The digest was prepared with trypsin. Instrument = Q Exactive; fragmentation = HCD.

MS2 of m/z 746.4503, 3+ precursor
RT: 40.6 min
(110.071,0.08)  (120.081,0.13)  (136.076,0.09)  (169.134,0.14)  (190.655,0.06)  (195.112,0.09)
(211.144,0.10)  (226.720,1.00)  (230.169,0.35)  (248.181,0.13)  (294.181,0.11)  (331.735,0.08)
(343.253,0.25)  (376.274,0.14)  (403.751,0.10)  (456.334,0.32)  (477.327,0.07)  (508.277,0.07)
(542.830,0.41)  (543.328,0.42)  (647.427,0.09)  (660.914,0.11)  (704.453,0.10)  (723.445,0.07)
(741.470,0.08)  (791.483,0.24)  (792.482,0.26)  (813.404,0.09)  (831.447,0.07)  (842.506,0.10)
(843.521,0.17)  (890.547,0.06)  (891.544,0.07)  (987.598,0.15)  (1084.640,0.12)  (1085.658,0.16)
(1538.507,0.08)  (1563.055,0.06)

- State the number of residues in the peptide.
  18 residues long.

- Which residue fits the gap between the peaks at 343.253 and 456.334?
  Observed difference: 113.081. Matching residue: leucine or isoleucine (L/I). Residue mass: 113.084.

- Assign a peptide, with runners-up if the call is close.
  [TMT6plex]-IIPSTTPLTPPVSGGLTK[TMT6plex] (high, 99%)

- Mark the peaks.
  {"376.274": "y(1) +K[TMT6plex]", "477.327": "y(2) +T", "647.427": "y(4) +GL", "704.453": "y(5) +G", "791.483": "y(6) +S", "890.547": "y(7) +V", "987.598": "y(8) +P", "1084.640": "y(9) +P", "542.830": "y(9)^2", "343.253": "b(1) +[TMT6plex]-I", "456.334": "b(2) +I", "741.470": "b(5) +PST", "842.506": "b(6) +T", "723.445": "b(5)-18", "195.112": "int PP", "211.144": "int IP", "294.181": "int PPV", "230.169": "intact tag", "543.328": "y(9)^2 iso1", "891.544": "y(7) iso1", "1085.658": "y(9) iso1"}

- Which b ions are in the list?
  b1, b2, b5 and b6.

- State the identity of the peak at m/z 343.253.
  Ion: b(1). m/z: 343.253. Corresponds to the first residue (I), charge 1+.

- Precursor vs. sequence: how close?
  A theoretical m/z of 746.4555 puts the error at -7.0 ppm.

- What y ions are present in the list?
  y1, y2, y4, y5, y6, y7, y8 and y9.